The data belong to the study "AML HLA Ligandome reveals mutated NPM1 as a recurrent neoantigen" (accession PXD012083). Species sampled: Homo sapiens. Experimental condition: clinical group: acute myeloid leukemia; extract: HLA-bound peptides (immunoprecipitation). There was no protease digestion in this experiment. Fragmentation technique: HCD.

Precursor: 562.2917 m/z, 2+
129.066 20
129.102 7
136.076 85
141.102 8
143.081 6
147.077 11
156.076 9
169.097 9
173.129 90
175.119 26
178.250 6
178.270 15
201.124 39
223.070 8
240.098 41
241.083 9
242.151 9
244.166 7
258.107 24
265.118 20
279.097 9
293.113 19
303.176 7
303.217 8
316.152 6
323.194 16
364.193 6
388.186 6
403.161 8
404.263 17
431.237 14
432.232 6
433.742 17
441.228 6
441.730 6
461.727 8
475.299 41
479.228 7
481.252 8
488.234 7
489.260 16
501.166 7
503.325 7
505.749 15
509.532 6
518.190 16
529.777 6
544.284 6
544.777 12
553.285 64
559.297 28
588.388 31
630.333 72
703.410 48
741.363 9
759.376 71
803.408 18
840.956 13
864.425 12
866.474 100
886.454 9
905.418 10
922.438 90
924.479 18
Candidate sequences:
- EQYDLATKR, near certain
Elemental formula: C48H78N14O17; Error: +1.7 ppm; Cleavages seen: 7 of 8; Protein's organism: Homo sapiens; Precursor neutral mass: 1122.569 Da; Stretches of unproven order: E1-Q2
Labelled peaks: immonium Y 136.076; y1 175.119; b2-H2O 240.098; b2-NH3 241.083; b2 258.107; internal-YD 279.097; y2 303.217; b3-H2O 403.161; y3 404.263; y7(2+) 433.742; y4 475.299; y8-NH3(2+) 489.260; b4-H2O 518.190; p-H2O(2+) 553.285; y5 588.388; y6 703.410; y7 866.474
Probable co-eluting peptide: SLYEAQQQR [z=2] - b2 201.124; y2 303.176; y3 431.237; y4 559.297; y5 630.333; y6 759.376; y7 922.438